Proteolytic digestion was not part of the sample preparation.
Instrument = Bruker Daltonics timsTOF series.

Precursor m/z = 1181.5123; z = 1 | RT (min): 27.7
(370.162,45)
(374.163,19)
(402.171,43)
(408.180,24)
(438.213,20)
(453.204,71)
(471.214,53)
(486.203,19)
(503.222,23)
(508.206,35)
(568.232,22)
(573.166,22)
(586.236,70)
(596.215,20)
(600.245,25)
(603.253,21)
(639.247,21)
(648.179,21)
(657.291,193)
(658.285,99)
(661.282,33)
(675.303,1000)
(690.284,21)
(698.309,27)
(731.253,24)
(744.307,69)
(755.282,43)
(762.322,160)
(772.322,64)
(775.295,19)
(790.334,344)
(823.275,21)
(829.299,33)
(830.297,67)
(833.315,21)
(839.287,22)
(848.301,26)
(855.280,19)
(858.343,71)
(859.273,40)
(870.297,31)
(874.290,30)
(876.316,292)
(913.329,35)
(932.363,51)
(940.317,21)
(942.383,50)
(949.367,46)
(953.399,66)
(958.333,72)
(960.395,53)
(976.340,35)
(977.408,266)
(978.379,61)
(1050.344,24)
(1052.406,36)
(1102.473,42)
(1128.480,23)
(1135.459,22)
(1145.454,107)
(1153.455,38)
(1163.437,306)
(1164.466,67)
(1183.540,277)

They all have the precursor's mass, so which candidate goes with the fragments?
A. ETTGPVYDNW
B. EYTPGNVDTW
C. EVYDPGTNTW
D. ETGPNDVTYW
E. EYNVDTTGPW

The answer is C.

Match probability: 0.99
Fragment annotation:
- int GTNT, 374.163
- y3-H2O, 402.171
- int PGTNT, 471.214
- y4-H2O, 503.222
- b5-H2O, 586.236
- y6-H2O, 657.291
- y6-NH3, 658.285
- b6, 661.282
- y6, 675.303
- b7-H2O, 744.307
- b7, 762.322
- y7-H2O, 772.322
- y7, 790.334
- b8-H2O, 858.343
- y8, 953.399
- b9-NH3, 960.395
- b9, 977.408
- prec-NH3, 1164.466